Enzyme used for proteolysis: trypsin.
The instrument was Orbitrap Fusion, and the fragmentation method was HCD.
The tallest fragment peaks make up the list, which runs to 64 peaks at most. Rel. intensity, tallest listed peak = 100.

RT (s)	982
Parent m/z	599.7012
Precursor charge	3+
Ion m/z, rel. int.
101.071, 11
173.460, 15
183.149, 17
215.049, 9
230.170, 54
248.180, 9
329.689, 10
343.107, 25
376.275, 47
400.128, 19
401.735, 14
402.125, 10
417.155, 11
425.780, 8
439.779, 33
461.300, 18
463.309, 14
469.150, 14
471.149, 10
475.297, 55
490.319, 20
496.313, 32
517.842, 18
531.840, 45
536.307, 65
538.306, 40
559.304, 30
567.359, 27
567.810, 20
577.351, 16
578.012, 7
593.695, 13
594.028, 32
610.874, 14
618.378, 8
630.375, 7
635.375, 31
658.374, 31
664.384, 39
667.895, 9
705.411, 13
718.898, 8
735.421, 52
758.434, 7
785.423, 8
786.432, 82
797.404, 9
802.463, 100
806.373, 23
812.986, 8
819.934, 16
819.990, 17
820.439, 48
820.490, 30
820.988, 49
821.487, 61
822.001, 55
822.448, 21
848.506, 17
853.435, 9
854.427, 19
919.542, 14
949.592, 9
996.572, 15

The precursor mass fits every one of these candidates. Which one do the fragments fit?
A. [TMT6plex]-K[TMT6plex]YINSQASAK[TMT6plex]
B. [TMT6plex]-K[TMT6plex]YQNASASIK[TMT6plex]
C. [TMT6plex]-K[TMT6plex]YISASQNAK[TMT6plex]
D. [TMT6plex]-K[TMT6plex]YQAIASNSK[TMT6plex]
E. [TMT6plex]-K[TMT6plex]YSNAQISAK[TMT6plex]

(D)

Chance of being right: 99%
Fragment matches:
101.071  Imm-Q
230.170  whole tag
376.275  y1
439.779  b3²⁺
463.309  y2
475.297  b4²⁺
531.840  b5²⁺
567.359  b6²⁺
577.351  y3
593.695  p-H2O³⁺
594.028  p-NH3³⁺
610.874  b7²⁺
664.384  y4
667.895  b8²⁺
735.421  y5
848.506  y6
919.542  y7
949.592  b4
Probably mixed in: [TMT6plex]-SQGGVQPIPSQGGK[TMT6plex] [z=3] - y3 490.319, b4 559.304, y4 618.378, b5 658.374, y5 705.411, b6 786.432, y6 802.463, b8 996.572